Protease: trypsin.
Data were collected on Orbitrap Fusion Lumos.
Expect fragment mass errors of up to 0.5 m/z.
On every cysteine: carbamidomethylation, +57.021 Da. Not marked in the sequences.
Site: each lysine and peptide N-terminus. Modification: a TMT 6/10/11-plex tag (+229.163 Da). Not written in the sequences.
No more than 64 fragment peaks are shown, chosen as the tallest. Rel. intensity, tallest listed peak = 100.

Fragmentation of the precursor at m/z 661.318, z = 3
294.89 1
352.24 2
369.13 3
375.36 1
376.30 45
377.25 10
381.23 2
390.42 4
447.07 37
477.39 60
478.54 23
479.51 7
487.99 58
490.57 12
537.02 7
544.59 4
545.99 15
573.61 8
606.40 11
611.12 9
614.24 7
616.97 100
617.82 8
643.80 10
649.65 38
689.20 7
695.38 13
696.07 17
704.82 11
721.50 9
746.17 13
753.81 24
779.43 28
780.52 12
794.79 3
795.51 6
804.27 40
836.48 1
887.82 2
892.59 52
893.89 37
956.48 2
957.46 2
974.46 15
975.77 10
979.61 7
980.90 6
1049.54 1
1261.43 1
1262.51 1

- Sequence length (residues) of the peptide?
  Its length is 13 residues.

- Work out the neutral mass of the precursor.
  M = (m/z − 1.00728) × 3 = 1980.932 Da.

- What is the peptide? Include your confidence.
  FDSSLLSS[Phospho]DDETK (probable)

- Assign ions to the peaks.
  m/z 376.30: y_1
m/z 477.39: y_2
m/z 606.40: y_3
m/z 721.50: y_4
m/z 836.48: y_5
m/z 545.99: y_7^2+
m/z 746.17: y_11^2+
m/z 779.43: b_5
m/z 390.42: b_5^2+
m/z 892.59: b_6
m/z 447.07: b_6^2+
m/z 979.61: b_7
m/z 490.57: b_7^2+
m/z 753.81: b_11^2+
m/z 804.27: b_12^2+
m/z 704.82: b_11-H3PO4^2+
m/z 478.54: y_2 13C
m/z 780.52: b_5 13C

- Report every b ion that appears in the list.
  b5, b6, b7, b11 and b12.